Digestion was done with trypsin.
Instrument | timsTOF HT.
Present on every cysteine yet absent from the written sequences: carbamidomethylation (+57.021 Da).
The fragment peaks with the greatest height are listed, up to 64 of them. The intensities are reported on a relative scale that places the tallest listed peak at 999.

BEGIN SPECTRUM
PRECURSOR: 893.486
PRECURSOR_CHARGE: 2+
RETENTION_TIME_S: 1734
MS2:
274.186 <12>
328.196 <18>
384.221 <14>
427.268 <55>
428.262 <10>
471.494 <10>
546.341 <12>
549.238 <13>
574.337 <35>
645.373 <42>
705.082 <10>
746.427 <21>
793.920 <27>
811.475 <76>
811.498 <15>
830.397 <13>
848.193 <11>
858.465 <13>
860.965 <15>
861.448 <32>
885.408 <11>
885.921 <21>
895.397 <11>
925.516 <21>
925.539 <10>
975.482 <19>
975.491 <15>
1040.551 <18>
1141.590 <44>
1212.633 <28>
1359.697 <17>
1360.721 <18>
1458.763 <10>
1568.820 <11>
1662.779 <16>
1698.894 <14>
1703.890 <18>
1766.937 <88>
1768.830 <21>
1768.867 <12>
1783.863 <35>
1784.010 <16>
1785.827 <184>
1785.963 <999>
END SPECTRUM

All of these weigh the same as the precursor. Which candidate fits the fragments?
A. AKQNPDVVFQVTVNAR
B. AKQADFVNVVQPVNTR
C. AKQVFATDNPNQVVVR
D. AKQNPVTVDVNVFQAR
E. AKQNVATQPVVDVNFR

C, AKQVFATDNPNQVVVR.

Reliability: 0.99
Ions assigned: 274.186 (y2) | 811.475 (y7) | 925.516 (y8) | 1040.551 (y9) | 1141.590 (y10) | 1212.633 (y11) | 1359.697 (y12) | 1458.763 (y13) | 793.920 (y14 2+) | 328.196 (b3) | 427.268 (b4) | 574.337 (b5) | 645.373 (b6) | 746.427 (b7) | 861.448 (b8) | 975.491 (b9) | 1568.820 (y14-H2O) | 546.341 (a5) | 1785.963 (precursor)